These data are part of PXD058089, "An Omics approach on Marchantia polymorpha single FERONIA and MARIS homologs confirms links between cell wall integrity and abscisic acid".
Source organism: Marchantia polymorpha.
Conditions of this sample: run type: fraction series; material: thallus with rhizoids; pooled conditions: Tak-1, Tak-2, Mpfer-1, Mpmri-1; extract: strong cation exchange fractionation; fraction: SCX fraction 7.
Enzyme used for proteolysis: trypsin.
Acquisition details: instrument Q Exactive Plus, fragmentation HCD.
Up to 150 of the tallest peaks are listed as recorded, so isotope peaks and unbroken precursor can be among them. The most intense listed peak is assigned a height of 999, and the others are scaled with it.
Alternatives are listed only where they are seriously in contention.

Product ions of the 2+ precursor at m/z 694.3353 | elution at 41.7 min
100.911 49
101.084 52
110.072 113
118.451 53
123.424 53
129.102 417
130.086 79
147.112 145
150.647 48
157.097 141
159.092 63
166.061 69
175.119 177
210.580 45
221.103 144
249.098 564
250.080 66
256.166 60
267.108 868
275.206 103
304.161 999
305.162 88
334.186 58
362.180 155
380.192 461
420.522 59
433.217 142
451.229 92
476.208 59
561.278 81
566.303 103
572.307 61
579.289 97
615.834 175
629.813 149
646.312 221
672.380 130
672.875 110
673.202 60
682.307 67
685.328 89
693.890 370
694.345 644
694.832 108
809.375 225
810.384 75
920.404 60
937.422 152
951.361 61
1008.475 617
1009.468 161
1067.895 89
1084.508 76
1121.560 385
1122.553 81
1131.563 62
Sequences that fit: {"EHIAQYGLGN[Deamidated]ER": "almost certain, 99%"}
Modifications: deamidation on N10; Elemental formula: C59H90N18O21; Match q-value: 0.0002; Stretches of unproven order: G7-L8, G9-N10
Peak identities: {"304.16": "y2", "267.11": "b2", "1008.48": "y9", "249.10": "b2-18", "380.19": "b3", "1121.56": "y10", "809.38": "y7", "646.31": "y6", "175.12": "y1", "362.18": "b3-18", "937.42": "y8", "629.81": "y11^2", "433.22": "b4-18", "110.07": "immonium H", "579.29": "b5", "451.23": "b4", "685.33": "precursor-18^2", "305.16": "y2 13C", "561.28": "y10^2", "1084.51": "b10", "810.38": "y7 13C", "920.40": "y8-17", "476.21": "y4"}